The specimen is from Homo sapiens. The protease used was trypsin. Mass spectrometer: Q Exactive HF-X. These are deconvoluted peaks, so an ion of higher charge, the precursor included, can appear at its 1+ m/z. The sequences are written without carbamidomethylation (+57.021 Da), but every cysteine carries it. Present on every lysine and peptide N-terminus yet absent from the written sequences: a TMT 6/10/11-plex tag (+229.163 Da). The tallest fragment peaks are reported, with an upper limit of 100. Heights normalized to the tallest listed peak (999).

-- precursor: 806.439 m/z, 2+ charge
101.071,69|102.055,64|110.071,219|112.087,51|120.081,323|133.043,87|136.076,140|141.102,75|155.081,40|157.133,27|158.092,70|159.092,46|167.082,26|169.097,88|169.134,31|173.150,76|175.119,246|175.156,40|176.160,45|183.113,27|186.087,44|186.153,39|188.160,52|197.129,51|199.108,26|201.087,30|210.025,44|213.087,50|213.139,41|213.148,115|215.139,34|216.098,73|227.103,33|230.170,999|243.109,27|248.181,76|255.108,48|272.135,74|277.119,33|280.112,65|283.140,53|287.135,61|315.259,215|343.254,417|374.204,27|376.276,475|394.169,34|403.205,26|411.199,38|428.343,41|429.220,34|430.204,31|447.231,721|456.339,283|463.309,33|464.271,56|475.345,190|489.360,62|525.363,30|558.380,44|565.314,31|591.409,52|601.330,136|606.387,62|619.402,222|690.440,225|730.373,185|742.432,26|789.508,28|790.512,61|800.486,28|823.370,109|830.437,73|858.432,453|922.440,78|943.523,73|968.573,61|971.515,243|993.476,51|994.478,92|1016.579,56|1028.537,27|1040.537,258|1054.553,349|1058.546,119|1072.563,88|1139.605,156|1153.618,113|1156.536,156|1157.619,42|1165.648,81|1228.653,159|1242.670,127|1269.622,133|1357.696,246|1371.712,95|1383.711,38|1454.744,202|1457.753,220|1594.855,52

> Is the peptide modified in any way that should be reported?
No, nothing to report.

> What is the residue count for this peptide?
It contains 13 residues.

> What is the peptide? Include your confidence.
LLYAVGGFDGTNR, 99%

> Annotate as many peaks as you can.
112.09 (R-NH3 immonium), 120.08 (F immonium), 136.08 (Y immonium), 158.09 (y1-NH3), 175.12 (y1), 230.17 (whole tag), 272.14 (y2-NH3), 315.26 (a1), 343.25 (b1), 428.34 (a2), 429.22 (y4-H2O), 430.20 (y4-NH3), 447.23 (y4), 456.34 (b2), 591.41 (a3), 619.40 (b3), 690.44 (b4), 789.51 (b5), 823.37 (y8), 922.44 (y9), 993.48 (y10), 1156.54 (y11), 1165.65 (b9), 1269.62 (y12)